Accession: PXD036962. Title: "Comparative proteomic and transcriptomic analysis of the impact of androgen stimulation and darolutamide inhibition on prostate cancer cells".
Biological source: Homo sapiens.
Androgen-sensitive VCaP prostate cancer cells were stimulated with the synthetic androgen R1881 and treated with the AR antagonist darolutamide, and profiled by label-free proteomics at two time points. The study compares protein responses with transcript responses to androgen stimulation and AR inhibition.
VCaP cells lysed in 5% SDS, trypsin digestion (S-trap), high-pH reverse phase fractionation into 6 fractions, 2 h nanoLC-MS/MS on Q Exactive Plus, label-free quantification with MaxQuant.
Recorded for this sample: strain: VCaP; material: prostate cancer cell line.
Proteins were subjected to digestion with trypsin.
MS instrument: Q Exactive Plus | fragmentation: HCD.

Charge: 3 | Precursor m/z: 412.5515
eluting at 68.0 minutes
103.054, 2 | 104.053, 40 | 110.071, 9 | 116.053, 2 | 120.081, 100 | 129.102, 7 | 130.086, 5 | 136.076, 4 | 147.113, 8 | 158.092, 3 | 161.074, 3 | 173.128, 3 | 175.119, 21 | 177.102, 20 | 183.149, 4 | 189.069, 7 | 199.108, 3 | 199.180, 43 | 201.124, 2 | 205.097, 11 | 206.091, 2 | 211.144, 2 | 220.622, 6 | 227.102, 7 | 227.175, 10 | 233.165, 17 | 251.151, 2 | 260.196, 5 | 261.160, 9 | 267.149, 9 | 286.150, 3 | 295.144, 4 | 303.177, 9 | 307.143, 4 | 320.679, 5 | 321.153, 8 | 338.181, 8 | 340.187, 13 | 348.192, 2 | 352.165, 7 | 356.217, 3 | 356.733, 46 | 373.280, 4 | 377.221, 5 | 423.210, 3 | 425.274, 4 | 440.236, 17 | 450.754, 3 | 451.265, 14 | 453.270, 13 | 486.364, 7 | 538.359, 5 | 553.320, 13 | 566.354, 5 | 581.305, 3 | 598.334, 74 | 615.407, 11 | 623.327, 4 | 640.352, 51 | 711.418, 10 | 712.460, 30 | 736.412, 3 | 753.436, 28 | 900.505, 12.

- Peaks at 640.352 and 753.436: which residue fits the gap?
  Spacing 113.084 -> leucine or isoleucine (L/I), residue mass 113.084.

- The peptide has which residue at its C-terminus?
  Arginine, R.

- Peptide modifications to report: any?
  No modification to report.

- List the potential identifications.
  MGFFLSLHQR, probability 0.99

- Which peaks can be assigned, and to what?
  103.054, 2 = ? | 104.053, 40 = imm(M) | 110.071, 9 = imm(H) | 116.053, 2 = ? | 120.081, 100 = imm(F) | 129.102, 7 = ? | 130.086, 5 = ? | 136.076, 4 = ? | 147.113, 8 = ? | 158.092, 3 = y1-17 | 161.074, 3 = a2 | 173.128, 3 = LS-28 internal | 175.119, 21 = y1 | 177.102, 20 = GF-28 internal | 183.149, 4 = ? | 189.069, 7 = b2 | 199.108, 3 = ? | 199.180, 43 = ? | 201.124, 2 = LS internal | 205.097, 11 = GF internal | 206.091, 2 = ? | 211.144, 2 = ? | 220.622, 6 = y3^2+ | 227.102, 7 = ? | 227.175, 10 = ? | 233.165, 17 = FL-28 internal | 251.151, 2 = LH internal | 260.196, 5 = ? | 261.160, 9 = FL internal | 267.149, 9 = FF-28 internal | 286.150, 3 = y2-17 | 295.144, 4 = FF internal | 303.177, 9 = y2 | 307.143, 4 = ? | 320.679, 5 = y5^2+ | 321.153, 8 = ? | 338.181, 8 = SLH internal | 340.187, 13 = ? | 348.192, 2 = FLS internal | 352.165, 7 = GFF internal | 356.217, 3 = ? | 356.733, 46 = ? | 373.280, 4 = ? | 377.221, 5 = y6^2+ | 423.210, 3 = y3-17 | 425.274, 4 = ? | 440.236, 17 = y3 | 450.754, 3 = y7^2+ | 451.265, 14 = LSLH internal | 453.270, 13 = ? | 486.364, 7 = ? | 538.359, 5 = ? | 553.320, 13 = y4 | 566.354, 5 = ? | 581.305, 3 = ? | 598.334, 74 = ? | 615.407, 11 = ? | 623.327, 4 = y5-17 | 640.352, 51 = y5 | 711.418, 10 = ? | 712.460, 30 = ? | 736.412, 3 = y6-17 | 753.436, 28 = y6 | 900.505, 12 = y7.

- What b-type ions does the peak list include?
  b2.

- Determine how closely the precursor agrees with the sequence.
  A theoretical m/z of 412.5500 puts the error at +3.7 ppm.

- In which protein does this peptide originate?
  Protein AAR2 homolog (AAR2, Q9Y312), residues 75 to 84.

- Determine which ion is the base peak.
  Peak at m/z 120.081, assigned imm(F): the immonium ion of phenylalanine.